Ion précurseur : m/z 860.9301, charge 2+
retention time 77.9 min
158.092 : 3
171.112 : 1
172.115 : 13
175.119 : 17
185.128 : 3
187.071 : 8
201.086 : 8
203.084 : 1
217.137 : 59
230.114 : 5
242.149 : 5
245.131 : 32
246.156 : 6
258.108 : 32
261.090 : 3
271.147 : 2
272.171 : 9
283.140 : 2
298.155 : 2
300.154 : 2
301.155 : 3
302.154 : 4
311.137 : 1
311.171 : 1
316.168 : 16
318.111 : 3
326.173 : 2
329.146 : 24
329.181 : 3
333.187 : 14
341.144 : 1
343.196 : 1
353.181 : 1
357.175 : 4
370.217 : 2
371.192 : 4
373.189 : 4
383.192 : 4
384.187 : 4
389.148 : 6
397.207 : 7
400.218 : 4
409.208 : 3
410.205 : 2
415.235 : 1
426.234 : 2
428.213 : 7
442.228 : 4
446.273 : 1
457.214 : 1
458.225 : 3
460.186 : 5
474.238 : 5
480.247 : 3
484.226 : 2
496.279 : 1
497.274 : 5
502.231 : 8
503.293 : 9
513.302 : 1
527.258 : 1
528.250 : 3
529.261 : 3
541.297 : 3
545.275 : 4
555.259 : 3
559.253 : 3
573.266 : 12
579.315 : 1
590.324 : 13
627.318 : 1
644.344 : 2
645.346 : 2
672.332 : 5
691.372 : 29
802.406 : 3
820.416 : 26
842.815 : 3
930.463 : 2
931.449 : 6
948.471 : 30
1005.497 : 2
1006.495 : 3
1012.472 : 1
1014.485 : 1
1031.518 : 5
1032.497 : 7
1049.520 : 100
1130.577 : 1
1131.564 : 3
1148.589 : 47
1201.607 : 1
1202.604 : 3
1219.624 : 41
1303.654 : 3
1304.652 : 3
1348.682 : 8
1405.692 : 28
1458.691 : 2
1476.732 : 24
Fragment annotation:
175.119 y1
246.156 y2
333.187 y3
446.273 y4
503.293 y5
590.324 y6
691.372 y7
820.416 y8
948.471 y9
1049.520 y10
1148.589 y11
1219.624 y12
1405.692 y14
1476.732 y15
245.131 b2
316.168 b3
373.189 b4
502.231 b5
573.266 b6
672.332 b7
158.092 y1-NH3
802.406 y8-H2O
930.463 y9-H2O
931.449 y9-NH3
1031.518 y10-H2O
1032.497 y10-NH3
1130.577 y11-H2O
1131.564 y11-NH3
1201.607 y12-H2O
1202.604 y12-NH3
298.155 b3-H2O
484.226 b5-H2O
555.259 b6-H2O
1012.472 b10-H2O
217.137 a2
474.238 a5
545.275 a6
644.344 a7
171.112 AV internal
185.128 LA internal
187.071 GE internal
201.086 EA internal
230.114 TQ internal
242.149 LAG internal
258.108 QE internal
300.154 EAV internal
311.171 VTQ-H2O internal
329.146 AGEA internal
329.181 VTQ internal
357.175 GEAV internal
371.192 LAGE internal
400.218 AVTQ internal
458.225 VTQE internal
Candidate: MLAGEAVTQETSGLSAR
Match probability: 99%
Molecular formula: C70H121N21O27S
Monoisotopic mass: 1719.8461 Da
Share of listed intensity explained: 82%
Backbone bonds with an ion: 15 of 16
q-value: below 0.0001
Source protein: Flavin-dependent thymidylate synthase (thyX, Q5LTY7)
Organism: Ruegeria pomeroyi
Stretches of unproven order: M1-L2

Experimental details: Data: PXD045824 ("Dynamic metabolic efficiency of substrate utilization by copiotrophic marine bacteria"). Species in the dataset: Alteromonas macleodii and Ruegeria pomeroyi DSS-3. Sample conditions: strain: DSS-3; material: cells; medium: acetate. Digestion was done with trypsin. The experiment used Orbitrap Fusion as its mass spectrometer.